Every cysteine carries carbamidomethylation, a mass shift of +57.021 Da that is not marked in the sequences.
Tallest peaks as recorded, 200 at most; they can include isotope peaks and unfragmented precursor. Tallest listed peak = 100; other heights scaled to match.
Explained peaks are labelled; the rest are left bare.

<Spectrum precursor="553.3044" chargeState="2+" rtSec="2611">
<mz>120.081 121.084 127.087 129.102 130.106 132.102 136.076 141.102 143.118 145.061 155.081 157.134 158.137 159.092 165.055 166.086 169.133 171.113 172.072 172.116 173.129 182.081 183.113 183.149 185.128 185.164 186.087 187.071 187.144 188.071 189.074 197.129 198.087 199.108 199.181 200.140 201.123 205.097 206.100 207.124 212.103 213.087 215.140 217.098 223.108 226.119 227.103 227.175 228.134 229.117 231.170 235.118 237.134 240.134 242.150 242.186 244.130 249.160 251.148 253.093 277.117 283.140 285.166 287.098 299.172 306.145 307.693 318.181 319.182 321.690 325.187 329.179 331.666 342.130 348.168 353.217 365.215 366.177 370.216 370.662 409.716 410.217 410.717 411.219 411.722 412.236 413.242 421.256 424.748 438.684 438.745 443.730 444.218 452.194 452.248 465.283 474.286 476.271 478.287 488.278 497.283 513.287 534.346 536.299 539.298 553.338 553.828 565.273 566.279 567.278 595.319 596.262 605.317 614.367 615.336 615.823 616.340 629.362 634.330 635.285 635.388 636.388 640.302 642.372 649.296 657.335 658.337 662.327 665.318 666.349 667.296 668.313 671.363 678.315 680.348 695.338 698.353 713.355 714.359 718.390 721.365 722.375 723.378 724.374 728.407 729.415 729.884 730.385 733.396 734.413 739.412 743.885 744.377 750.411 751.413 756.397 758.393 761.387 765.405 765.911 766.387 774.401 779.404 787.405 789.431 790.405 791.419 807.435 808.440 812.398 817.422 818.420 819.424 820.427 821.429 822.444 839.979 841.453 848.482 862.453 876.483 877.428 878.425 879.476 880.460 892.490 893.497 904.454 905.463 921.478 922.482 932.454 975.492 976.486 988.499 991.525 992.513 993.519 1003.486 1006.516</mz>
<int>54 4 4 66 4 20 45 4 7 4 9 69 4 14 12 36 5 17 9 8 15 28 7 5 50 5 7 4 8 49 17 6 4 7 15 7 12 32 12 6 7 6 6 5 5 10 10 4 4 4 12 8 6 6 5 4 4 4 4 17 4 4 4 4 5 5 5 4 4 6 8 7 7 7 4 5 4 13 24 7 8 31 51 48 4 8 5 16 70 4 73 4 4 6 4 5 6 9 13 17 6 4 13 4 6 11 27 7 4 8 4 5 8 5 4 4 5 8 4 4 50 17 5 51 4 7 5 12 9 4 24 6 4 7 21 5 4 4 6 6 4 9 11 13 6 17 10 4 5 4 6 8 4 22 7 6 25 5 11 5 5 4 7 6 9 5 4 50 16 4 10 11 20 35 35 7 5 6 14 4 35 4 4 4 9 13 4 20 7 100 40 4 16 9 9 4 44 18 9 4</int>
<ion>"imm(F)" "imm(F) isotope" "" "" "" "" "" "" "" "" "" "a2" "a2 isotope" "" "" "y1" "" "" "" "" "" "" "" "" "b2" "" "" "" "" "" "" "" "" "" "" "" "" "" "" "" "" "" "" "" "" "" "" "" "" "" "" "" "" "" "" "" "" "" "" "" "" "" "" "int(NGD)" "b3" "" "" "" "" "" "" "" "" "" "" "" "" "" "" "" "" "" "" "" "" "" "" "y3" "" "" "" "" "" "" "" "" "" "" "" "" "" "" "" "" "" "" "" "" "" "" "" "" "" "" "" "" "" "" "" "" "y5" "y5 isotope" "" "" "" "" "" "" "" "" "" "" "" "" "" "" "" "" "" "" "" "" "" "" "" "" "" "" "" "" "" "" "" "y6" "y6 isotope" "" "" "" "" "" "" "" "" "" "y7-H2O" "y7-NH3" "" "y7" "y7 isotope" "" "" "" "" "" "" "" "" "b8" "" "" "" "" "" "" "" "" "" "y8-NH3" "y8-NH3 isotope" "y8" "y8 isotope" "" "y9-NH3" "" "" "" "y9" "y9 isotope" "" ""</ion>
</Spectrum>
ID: LANGDTLRVF (very strong)
Theoretical neutral mass: 1104.5928 Da; Matched intensity: 27%; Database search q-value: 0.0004; From protein: Transducin beta-like protein 2 (TBL2, Q9Y4P3); Location: 155-164; Neutral mass: 1104.594 Da; Stretches of unproven order: T6-L7
Likely also present: AGRPLFPHVL (2+, m/z 553.83): y1 132.10, y2 231.17, b3 285.17, y4 465.28, b6 642.37, b8 876.48

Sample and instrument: Organism: Homo sapiens. Sample details: strain: HEK 293T; extract: chymotrypsin digest. The peptides come from proteins digested with chymotrypsin. The peptide ions were fragmented by HCD; the mass spectrometer was Q Exactive.